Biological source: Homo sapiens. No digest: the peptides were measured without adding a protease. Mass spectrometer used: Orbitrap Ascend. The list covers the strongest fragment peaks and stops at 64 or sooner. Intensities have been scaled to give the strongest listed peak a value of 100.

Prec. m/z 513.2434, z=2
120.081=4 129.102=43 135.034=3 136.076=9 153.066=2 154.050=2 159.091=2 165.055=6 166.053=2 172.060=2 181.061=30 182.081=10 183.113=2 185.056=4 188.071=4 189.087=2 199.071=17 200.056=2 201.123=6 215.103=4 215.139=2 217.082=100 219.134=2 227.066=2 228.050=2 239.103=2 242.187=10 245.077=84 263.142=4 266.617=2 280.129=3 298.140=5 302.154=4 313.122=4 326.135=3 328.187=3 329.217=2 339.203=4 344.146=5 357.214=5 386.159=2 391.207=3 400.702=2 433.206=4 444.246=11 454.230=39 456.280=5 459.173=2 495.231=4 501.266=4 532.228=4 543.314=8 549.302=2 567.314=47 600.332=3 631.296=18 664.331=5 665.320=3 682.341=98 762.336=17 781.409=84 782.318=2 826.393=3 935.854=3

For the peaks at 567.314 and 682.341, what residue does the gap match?
The separation is 115.027, consistent with aspartate (D) at residue mass 115.027.

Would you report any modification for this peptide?
No modification to report.

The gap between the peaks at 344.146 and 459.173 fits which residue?
For a gap of 115.027, the match is aspartate (D), with residue mass 115.027.

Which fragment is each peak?
182.081 y1 +Y | 239.103 y2 +G | 326.135 y3 +S | 454.230 y4 +K | 567.314 y5 +L | 682.341 y6 +D | 781.409 y7 +V | 391.207 y7++ | 245.077 b2 +DE | 344.146 b3 +V | 459.173 b4 +D | 549.302 y5-H2O | 664.331 y6-H2O | 665.320 y6-NH3 | 227.066 b2-H2O | 826.393 b8-H2O | 217.082 a2 | 215.103 int. VD | 242.187 int. LK | 328.187 int. VDL | 329.217 int. LKS | 357.214 int. DLK | 444.246 int. DLKS | 456.280 int. VDLK | 136.076 Imm-Y

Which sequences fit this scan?
DEVDLKSGY, probability 0.99

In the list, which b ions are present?
b2, b3 and b4.

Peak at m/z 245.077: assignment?
m/z 245.077: b2, the first 2 residues (DE), charge 1+.

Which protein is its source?
Neuron navigator 1 (NAV1, Q8NEY1), residues 381 to 389.